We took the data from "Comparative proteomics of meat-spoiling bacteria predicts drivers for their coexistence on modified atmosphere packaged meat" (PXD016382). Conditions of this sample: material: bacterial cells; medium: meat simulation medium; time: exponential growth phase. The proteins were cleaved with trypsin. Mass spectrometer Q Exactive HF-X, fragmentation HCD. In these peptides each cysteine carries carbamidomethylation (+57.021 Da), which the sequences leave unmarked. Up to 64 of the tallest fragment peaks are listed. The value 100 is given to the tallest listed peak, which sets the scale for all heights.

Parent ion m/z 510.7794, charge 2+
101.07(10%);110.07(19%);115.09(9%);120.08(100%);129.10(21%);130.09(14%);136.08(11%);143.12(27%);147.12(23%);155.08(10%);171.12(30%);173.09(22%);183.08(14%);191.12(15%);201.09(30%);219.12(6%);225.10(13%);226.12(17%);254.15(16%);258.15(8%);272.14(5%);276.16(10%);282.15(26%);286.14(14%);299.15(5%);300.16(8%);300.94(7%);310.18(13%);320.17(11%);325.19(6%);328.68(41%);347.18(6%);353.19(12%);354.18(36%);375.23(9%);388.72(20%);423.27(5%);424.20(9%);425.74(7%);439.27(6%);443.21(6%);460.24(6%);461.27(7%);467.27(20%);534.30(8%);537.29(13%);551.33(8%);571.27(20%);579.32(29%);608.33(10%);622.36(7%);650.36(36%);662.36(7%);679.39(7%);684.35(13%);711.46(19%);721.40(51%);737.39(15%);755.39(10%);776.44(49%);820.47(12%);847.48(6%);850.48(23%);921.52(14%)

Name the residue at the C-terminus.
K, that is, lysine.

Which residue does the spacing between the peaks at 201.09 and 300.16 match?
The separation is 99.07, consistent with valine (V) at residue mass 99.07.

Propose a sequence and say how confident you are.
EAVAAGFVEK, confident

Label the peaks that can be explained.
120.08 imm F; 129.10 y1-H2O; 130.09 y1-NH3; 147.12 y1; 173.09 a2; 183.08 b2-H2O; 201.09 b2; 258.15 y2-H2O; 276.16 y2; 282.15 b3-H2O; 300.16 b3; 347.18 int. AAGF; 353.19 b4-H2O; 375.23 y3; 579.32 y5; 650.36 y6; 721.40 y7; 820.47 y8
Probable co-eluting peptide: VALDEAFKK (2+, m/z 510.80): 171.12 b2; 622.36 y5; 737.39 y6; 850.48 y7; 921.52 y8